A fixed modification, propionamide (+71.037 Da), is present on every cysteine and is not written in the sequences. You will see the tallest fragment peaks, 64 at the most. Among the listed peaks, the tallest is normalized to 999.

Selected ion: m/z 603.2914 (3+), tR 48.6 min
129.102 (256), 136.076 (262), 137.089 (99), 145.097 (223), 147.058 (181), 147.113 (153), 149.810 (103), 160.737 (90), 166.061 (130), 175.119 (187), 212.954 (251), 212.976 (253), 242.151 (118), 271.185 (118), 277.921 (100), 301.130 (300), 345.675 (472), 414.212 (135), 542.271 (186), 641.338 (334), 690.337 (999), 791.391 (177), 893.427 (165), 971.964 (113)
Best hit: YHIQVCTTTPCMLR (very strong)
Modified residues: only the fixed ones
Precursor error: -3.1 ppm
Backbone bonds with an ion: 7 of 13
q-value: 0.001
Order not fixed by the main ion series: Y1-H2, C6-T8, P10-L13
Assignments: 136.076 is Imm-Y, 175.119 is y1, 242.151 is int IQ, 301.130 is b2, 345.675 is y5 2+, 414.212 is b3, 542.271 is b4, 641.338 is b5, 690.337 is y5, 791.391 is y6

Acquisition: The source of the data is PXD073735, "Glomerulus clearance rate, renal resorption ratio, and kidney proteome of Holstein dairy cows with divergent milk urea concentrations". Source species: Bos taurus. Sample details: strain: German Holstein; material: kidney cortex and medulla; medium: total mixed ration, 15% crude protein. Proteins were subjected to digestion with trypsin. These spectra were measured on Q Exactive HF.